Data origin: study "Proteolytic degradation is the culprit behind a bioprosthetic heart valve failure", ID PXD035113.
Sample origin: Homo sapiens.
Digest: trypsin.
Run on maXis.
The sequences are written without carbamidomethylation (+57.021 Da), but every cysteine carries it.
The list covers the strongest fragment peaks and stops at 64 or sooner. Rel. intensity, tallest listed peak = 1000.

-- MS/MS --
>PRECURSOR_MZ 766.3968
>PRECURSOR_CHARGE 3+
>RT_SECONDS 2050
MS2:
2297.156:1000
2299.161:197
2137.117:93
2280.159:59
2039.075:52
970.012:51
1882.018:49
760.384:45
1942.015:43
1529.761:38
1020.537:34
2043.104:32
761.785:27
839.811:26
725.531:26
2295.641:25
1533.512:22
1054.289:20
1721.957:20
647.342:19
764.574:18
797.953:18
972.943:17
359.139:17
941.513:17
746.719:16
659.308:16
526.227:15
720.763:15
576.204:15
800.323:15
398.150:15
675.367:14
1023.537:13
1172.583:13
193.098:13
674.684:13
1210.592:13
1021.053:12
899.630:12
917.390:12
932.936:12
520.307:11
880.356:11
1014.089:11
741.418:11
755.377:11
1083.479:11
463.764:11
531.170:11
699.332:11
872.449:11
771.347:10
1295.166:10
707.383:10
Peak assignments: 463.764 y7++ | 520.307 y8++ | 1721.957 y14+ | 1882.018 y15+ | 941.513 y15++ | 970.012 y16++ | 1020.537 y17++ | 2137.117 y18+ | 359.139 b3+ | 398.150 b4-H2O+ | 760.384 prec-H2O+++ | 2297.156 prec+
First choice: CPTGCQLQEALLQQERPIR (0.90)
Mods: only the fixed ones | Mass error: +11.7 ppm | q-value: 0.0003 | From protein: Fibrinogen beta chain (FGB, P02675) | Taxon: Homo sapiens